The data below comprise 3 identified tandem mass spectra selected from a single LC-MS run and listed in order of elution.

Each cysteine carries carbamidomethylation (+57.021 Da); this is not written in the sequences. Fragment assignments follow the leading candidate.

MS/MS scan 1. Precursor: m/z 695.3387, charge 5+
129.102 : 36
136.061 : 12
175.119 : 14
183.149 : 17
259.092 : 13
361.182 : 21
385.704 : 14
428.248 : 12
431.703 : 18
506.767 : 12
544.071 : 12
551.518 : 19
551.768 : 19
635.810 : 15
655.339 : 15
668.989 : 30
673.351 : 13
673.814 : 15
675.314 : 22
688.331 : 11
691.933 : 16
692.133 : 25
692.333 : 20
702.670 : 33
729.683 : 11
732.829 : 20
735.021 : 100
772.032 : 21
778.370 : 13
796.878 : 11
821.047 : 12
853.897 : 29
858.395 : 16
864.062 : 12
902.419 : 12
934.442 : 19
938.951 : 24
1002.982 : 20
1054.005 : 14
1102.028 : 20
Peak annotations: 735.021 = y20+++; 702.670 = y19+++; 668.989 = y18+++; 853.897 = y14++; 692.133 = precursor-NH3^5 13C; 938.951 = y16++; 675.314 = y11++; 361.182 = y3; 1002.982 = y18++; 1102.028 = y20++; 692.333 = precursor-NH3^5 13C2; 732.829 = y12++; 431.703 = y7++; 691.933 = precursor-NH3^5; 635.810 = b11++; 655.339 = b6-H2O; 175.119 = y1; 1054.005 = b20-NH3++; 385.704 = b7++; 259.092 = internal EE; 673.351 = b6; 864.062 = y23+++; 506.767 = b9++; 821.047 = y22+++; 796.878 = y13++
Candidates:
  KAESKEPIEEEPTGAGLNKDKETEERTDGER - confident
Backbone bonds with an ion: 15 of 30
Taxon: Homo sapiens
Residues whose order the peaks leave open: K1-E6, G14-A15, G16-L17, K21-E24, E25-D28, G29-E30

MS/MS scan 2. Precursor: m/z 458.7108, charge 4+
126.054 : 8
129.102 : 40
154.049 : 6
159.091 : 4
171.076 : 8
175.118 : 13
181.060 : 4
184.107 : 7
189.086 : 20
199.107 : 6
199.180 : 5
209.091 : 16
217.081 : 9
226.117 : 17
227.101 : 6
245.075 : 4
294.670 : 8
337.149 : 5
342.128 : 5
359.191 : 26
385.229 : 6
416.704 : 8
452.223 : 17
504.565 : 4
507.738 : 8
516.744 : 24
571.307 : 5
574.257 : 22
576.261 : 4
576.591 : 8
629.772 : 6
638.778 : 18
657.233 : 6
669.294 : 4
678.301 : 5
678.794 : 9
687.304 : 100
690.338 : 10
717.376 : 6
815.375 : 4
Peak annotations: 687.304 = y11++; 359.191 = y5++; 516.744 = y8++; 574.257 = y9++; 189.086 = a2; 638.778 = y10++; 452.223 = y7++; 209.091 = internal PE-H2O; 175.118 = y1; 217.081 = b2; 678.794 = y11-NH3++; 294.670 = y4++; 416.704 = y6++; 507.738 = y8-H2O++; 629.772 = y10-H2O++; 199.107 = internal PE-CO; 227.101 = internal PE; 657.233 = internal PEDEAD; 385.229 = y3-NH3; 717.376 = y5; 571.307 = y4-NH3; 342.128 = internal PED; 678.301 = y11-H2O++; 245.075 = internal ED; 815.375 = y6-NH3; 159.091 = immonium W
Candidates:
  SQ(deam)NKPEDEADEWARR - fairly confident
  SQN(deam)KPEDEADEWARR - doubtful
Backbone bonds with an ion: 10 of 14
Taxon: Homo sapiens
Residues whose order the peaks leave open: S1-Q2, N3-K4, W12-R14

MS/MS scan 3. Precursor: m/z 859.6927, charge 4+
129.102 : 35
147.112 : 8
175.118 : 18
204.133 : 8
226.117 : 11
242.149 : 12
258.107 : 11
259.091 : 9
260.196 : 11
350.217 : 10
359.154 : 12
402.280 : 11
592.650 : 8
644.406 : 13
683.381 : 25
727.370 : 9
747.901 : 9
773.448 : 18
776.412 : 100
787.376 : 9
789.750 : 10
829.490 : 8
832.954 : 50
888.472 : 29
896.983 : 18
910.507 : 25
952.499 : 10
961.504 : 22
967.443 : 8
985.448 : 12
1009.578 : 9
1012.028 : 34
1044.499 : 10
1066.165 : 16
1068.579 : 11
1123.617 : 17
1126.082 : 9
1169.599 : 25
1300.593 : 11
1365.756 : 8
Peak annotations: 776.412 = y14++; 832.954 = y15++; 1012.028 = y18++; 888.472 = y16-NH3++; 910.507 = y7; 1169.599 = y21++; 683.381 = y12++; 961.504 = y17++; 896.983 = y16++; 773.448 = y6; 175.118 = y1; 1123.617 = y9; 644.406 = y5; 242.149 = internal LQ; 985.448 = b8; 359.154 = internal TEQ; 1300.593 = b11; 402.280 = y3; 258.107 = internal QE; 1068.579 = y19++; 952.499 = y17-H2O++; 1009.578 = y8; 1126.082 = y20++; 259.091 = internal EE; 727.370 = b6; 747.901 = y13++; 967.443 = b8-H2O; 1365.756 = y12
Candidates:
  ENKNLQEEISDLTEQLGEGGKNVHELEKVR - confident
Backbone bonds with an ion: 19 of 29
Taxon: Homo sapiens
Residues whose order the peaks leave open: E1-Q6, G19-K21, L26-E27, K28-V29

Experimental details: Source organism: Homo sapiens. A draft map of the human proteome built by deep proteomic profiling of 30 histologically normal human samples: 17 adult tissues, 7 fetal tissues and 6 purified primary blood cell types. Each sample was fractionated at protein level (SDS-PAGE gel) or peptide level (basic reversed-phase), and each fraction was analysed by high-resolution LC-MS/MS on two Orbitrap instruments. Experimental condition: clinical group: histologically normal; time: fetal; material: heart; extract: basic reversed-phase peptide fractionation; method: basic reversed-phase fractionation, LTQ Orbitrap Elite; fraction: 18. The peptides come from proteins digested with trypsin. Peptides were fragmented with HCD.